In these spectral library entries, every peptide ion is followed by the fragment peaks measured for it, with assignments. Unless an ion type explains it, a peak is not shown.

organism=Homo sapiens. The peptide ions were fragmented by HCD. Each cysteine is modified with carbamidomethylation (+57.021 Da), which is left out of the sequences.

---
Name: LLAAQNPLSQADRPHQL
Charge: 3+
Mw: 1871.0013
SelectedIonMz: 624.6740
mass: [101.07, 110.07, 115.09, 143.08, 157.13, 173.13, 183.15, 185.13, 199.18, 200.10, 201.12, 211.14, 227.18, 235.12, 242.15, 243.11, 243.13, 271.14, 298.21, 314.15, 385.18, 397.22, 494.27, 526.27, 622.82, 631.34, 650.37, 679.84, 688.36, 743.87, 752.38, 765.40, 787.90, 814.41, 814.91, 823.42, 836.44, 879.96, 964.50, 1051.53, 1164.61, 1244.64, 1261.66]
int: [282, 422, 74, 114, 72, 67, 148, 134, 1000, 109, 66, 61, 583, 91, 92, 131, 94, 145, 168, 72, 71, 73, 117, 93, 99, 460, 167, 78, 193, 142, 91, 116, 171, 64, 110, 374, 232, 60, 176, 489, 91, 94, 425]
ann: ["immonium Q", "immonium H", "int. AA-CO", "int. AA", "int. LA-CO", "int. LS-CO", "int. PL-CO", "int. LA", "a(2)", "int. AQ", "int. LS", "int. PL", "b(2)", "int. PH", "y(2)-H2O", "int. QN", "y(2)-NH3", "int. AAQ", "b(3)", "int. AQN", "int. AAQN", "y(3)", "y(4)", "y(9)(2+)", "y(11)-NH3(2+)", "y(11)(2+)", "y(5)", "y(12)-NH3(2+)", "y(12)(2+)", "y(13)-NH3(2+)", "y(13)(2+)", "y(6)", "y(14)(2+)", "y(15)-H2O(2+)", "y(15)-NH3(2+)", "y(15)(2+)", "y(7)", "y(16)(2+)", "y(8)", "y(9)", "y(10)", "y(11)-NH3", "y(11)"]
Estimated probability: 99%

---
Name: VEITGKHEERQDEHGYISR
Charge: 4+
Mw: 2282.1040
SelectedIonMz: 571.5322
mass: [175.12, 201.12, 229.12, 366.69, 443.25, 521.27, 552.59, 595.32, 614.30, 630.81, 647.97, 648.31, 685.67, 695.33, 759.85, 828.38, 920.94, 921.44, 971.45]
int: [465, 893, 918, 204, 407, 210, 446, 641, 209, 246, 655, 1000, 638, 206, 296, 798, 224, 296, 524]
ann: ["y(1)", "a(2)", "b(2)", "y(6)(2+)", "b(4)", "y(4)-NH3", "y(13)(3+)", "y(5)", "y(15)(3+)", "y(10)(2+)", "y(16)(3+)", "y(16)(3+) iso1", "y(17)(3+)", "y(11)(2+)", "y(12)(2+)", "y(13)(2+)", "y(15)(2+)", "y(15)(2+) iso1", "y(16)(2+)"]
Estimated probability: 99%